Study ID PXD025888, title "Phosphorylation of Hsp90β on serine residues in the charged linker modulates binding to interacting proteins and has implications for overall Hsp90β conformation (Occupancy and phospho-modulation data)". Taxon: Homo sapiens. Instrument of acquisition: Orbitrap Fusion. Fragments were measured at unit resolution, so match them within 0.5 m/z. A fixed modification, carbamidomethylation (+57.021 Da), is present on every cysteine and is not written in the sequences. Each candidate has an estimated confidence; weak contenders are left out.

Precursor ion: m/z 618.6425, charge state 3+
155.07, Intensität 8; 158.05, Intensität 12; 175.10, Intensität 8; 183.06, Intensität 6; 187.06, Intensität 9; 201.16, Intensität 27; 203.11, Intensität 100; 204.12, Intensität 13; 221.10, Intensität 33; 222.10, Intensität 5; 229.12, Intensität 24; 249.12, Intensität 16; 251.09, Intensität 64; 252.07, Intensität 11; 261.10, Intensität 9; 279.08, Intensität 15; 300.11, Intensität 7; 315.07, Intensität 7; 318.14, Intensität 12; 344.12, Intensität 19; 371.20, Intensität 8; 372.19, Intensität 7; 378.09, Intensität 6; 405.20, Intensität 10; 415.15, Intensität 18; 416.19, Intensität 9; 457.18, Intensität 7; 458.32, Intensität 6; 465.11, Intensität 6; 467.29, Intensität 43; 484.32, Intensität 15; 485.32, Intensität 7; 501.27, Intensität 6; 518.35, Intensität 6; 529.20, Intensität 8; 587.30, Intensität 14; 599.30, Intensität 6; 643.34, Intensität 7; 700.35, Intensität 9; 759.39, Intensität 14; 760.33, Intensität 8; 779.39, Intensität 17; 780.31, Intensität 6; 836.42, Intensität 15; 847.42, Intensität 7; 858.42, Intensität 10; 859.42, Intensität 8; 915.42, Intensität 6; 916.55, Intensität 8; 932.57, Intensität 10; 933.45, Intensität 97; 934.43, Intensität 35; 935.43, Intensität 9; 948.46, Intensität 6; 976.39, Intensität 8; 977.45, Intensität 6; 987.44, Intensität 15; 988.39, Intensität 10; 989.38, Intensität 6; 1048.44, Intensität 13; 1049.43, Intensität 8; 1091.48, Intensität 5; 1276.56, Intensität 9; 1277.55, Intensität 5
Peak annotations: 155.07 = y1, 405.20 = y3, 203.11 = y3 2+, 518.35 = y4, 779.39 = y6, 836.42 = y7, 933.45 = y8, 467.29 = y8 2+, 1048.44 = y9, 1276.56 = y11, 279.08 = b2, 465.11 = b4, 915.42 = y8-H2O, 261.10 = b2-H2O, 529.20 = b10-H2O 2+, 251.09 = a2, 780.31 = y6 isotope, 934.43 = y8 isotope, 1049.43 = y9 isotope, 1277.55 = y11 isotope
Ranking:
- FMADIDLDPGCTLNK[Label:13C(6)15N(2)]K[Label:13C(6)15N(2)] (confident)
Elemental formula: C67[13C]12H128N16[15N]4O26S2 | Calculated monoisotopic mass: 1852.9034 Da | Share of listed intensity explained: 51% | Backbone bonds with an ion: 10 of 15 | Observed mass: 1852.906 Da | Order not fixed by the main ion series: F1-M2, A3-D4, D6-L7, C11-T12, N14-K15